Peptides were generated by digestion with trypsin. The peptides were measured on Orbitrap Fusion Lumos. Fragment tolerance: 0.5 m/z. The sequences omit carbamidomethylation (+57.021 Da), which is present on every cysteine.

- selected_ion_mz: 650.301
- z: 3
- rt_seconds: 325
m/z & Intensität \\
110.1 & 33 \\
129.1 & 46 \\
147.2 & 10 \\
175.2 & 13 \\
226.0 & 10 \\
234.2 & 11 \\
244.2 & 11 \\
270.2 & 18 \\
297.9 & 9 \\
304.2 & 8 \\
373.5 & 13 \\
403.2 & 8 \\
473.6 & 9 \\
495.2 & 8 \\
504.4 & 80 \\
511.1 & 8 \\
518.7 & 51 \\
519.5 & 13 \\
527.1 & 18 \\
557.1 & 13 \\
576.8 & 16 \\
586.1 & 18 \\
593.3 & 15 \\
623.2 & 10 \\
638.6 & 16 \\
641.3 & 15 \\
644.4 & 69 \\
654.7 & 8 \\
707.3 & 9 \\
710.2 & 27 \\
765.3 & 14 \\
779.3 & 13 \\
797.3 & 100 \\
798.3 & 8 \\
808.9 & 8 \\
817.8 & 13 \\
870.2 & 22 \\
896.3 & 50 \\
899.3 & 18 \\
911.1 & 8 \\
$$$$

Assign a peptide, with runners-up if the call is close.
QWDDRGTGHVSSGYVER
Match probability: 99%

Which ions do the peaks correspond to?
110.1 (imm(H)); 175.2 (y1); 304.2 (y2); 403.2 (y3); 518.7 (b9-H2O++ or b9-NH3++); 527.1 (b4-H2O or b9++); 576.8 (b10++); 623.2 (y5); 644.4 (precursor-H2O+++); 654.7 (b12-H2O++); 710.2 (y6); 779.3 (y7-H2O); 797.3 (y7); 798.3 (y7 M+1); 808.9 (y15-H2O++); 817.8 (y15++); 896.3 (y8); 911.1 (y16++)

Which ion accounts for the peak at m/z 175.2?
m/z 175.2 is due to y1, that is, the last residue (R), charge 1+.